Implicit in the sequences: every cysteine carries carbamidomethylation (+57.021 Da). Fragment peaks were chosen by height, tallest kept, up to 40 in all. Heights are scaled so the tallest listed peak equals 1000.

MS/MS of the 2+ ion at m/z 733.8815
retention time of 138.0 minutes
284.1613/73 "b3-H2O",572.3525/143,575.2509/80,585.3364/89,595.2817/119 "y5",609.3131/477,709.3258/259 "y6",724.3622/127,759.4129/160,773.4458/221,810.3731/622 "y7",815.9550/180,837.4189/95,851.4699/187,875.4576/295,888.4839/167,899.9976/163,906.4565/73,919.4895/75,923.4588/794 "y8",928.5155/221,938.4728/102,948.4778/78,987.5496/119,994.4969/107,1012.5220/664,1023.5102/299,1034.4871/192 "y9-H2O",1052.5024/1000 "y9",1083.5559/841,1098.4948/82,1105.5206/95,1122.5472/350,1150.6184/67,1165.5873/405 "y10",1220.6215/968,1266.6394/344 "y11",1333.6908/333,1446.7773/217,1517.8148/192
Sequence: SLTLELTNGESFR (very high, 99%)
Formula: C63H103N17O23
Monoisotopic mass: 1465.7413 Da
Error: +4.9 ppm
Bond coverage: 7 of 12
Observed mass: 1465.748 Da
Order not fixed by the main ion series: S1-L2, G9-R13
Probable second peptide in the scan: SSTAGPALALLHAHTSDVNALR (3+), giving y5 572.35, y8 875.46, y9 1012.52, y10 1083.56, y11 1220.62, y12 1333.69, y13 1446.78, y14 1517.81

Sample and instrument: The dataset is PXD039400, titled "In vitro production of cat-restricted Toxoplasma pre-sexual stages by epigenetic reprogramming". The study covers Homo sapiens and Toxoplasma gondii RH. Experimental condition: strain: RH AP2XII-1 mAID / AP2XI-2 mAID; material: infected human foreskin fibroblast cells; genotype: AP2XII-1 and AP2XI-2 conditional double knockdown (auxin-inducible degron); treatment: indole-3-acetic acid (AP2 depletion); time: 48 h; medium: DMEM with 10% fetal bovine serum. Proteins were subjected to digestion with trypsin. Spectrometer: Q Exactive HF.